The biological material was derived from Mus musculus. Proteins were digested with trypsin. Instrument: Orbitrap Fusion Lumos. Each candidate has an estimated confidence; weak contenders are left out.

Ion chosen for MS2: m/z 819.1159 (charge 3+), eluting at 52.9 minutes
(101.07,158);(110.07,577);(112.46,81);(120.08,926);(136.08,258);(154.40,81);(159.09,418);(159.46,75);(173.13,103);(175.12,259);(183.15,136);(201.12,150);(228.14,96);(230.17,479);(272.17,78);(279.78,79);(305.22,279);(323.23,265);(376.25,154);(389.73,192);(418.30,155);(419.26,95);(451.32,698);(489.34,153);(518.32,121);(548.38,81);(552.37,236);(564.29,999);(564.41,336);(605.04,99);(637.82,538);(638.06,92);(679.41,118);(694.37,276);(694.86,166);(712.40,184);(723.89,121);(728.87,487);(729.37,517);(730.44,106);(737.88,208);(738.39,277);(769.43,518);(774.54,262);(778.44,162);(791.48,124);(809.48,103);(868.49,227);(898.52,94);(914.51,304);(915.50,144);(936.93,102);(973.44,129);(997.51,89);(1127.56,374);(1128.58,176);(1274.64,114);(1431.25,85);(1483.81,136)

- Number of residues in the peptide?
  16 residues.

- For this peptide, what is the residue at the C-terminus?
  Lysine, i.e. K.

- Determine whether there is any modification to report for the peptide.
  The answer is yes: a TMTpro tag on the N-terminus, carbamidomethylation on C14 and a TMTpro tag on K16.

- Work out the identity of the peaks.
  120.08 [imm(F)]; 173.13 [internal LS-CO]; 201.12 [internal LS]; 305.22 [intact tag]; 389.73 [b4++]; 451.32 [y1]; 552.37 [y2]; 564.29 [b7++]; 637.82 [b8++]; 694.37 [b9++]; 712.40 [y3]; 728.87 [b10-H2O++]; 729.37 [b10-NH3++]; 737.88 [b10++]; 738.39 [b10++ 13C]; 769.43 [y4]; 778.44 [b4]; 868.49 [y5]; 1127.56 [b7]; 1274.64 [b8]

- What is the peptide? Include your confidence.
  [TMTpro]-RTTDFSDFLSIVGC[Carbamidomethyl]TK[TMTpro]
Confidence: 0.99
Could also be: none

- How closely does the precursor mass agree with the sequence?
  Using the theoretical m/z of 819.1097, one obtains an error of +7.5 ppm.

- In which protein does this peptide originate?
  Cysteine and histidine-rich domain-containing protein 1 (Chordc1, Q9D1P4), residues 46 to 61.